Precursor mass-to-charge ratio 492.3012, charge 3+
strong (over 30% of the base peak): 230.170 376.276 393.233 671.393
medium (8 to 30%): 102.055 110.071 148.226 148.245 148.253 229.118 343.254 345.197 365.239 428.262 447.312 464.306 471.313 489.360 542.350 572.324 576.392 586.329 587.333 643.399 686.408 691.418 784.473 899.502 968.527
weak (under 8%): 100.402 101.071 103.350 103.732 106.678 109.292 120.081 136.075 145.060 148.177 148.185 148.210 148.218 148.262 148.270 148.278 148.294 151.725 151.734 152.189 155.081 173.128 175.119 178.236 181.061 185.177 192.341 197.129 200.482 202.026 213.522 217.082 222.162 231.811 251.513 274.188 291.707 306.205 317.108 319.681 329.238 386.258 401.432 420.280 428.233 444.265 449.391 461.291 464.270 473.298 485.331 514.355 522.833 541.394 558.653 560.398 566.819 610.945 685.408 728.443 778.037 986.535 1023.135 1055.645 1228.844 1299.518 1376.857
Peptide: [TMT6plex]-LQAEIDSIK[TMT6plex]
Conf.: 99%
Theoretical neutral mass: 1473.8808 Da | Precursor mass error: +0.6 ppm | Bond coverage: 8 of 8 | Observed mass: 1473.882 Da
Ion assignments:
y(1)+: 376.28
b(4)+: 671.39
cleaved tag: 230.17
y(4)+: 691.42
b(3)+: 542.35
b(2)+: 471.31
y(3)+: 576.39
y(2)+: 489.36
b(6)+: 899.50
a(4)+: 643.40
b(1)+: 343.25
imm E: 102.06
b(7)-H2O+: 968.53
b(5)+: 784.47
int ID: 229.12
b(7)+: 986.54
y(8)++: 566.82
a(3)+: 514.36
imm Q: 101.07

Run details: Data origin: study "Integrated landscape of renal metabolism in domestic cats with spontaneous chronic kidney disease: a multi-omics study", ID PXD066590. The biological source of the sample is Felis catus. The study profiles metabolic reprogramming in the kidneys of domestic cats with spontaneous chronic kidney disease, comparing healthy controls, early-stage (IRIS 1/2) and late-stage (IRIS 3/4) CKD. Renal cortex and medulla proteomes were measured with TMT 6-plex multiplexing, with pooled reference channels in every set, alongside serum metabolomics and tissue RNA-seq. Experimental condition: material: kidney medulla. Proteins were subjected to digestion with trypsin. Analysis was carried out on Orbitrap Fusion Lumos.